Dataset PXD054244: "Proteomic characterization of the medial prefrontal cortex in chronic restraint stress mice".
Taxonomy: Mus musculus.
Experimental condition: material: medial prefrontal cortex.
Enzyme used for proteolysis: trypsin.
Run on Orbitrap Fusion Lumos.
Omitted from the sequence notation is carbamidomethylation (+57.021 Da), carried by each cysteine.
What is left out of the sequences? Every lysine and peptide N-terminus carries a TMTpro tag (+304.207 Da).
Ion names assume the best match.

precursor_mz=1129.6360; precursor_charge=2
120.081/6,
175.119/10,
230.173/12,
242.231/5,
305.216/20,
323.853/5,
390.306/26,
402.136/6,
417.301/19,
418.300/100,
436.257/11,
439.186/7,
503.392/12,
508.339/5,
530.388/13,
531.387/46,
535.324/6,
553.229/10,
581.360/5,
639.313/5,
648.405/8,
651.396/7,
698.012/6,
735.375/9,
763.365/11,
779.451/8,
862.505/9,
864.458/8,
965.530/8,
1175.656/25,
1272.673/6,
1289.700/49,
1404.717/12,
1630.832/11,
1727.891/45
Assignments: 175.119 -> y1 +R, 651.396 -> y5, 779.451 -> y6 +Q, 965.530 -> y7 +W, 1175.656 -> y9 +PL, 1289.700 -> y10 +N, 1404.717 -> y11 +D, 1630.832 -> y13 +PE, 1727.891 -> y14 +P, 864.458 -> y14^2, 418.300 -> b1 +L, 531.387 -> b2 +L, 1272.673 -> y10-NH3, 390.306 -> a1, 503.392 -> a2, 439.186 -> internal PPED, 553.229 -> internal PPEDN, 305.216 -> cleaved tag
Sequence: LLPPEDNPLWQYLLSR (prob. 0.99)
Monoisotopic mass: 2257.2431 Da; Error: +6.3 ppm; Explained intensity: 74%; Backbone bonds with an ion: 10 of 15; Measured neutral mass: 2257.257 Da; Order not shown by the fragments: P4-E5, P8-L9, Y12-S15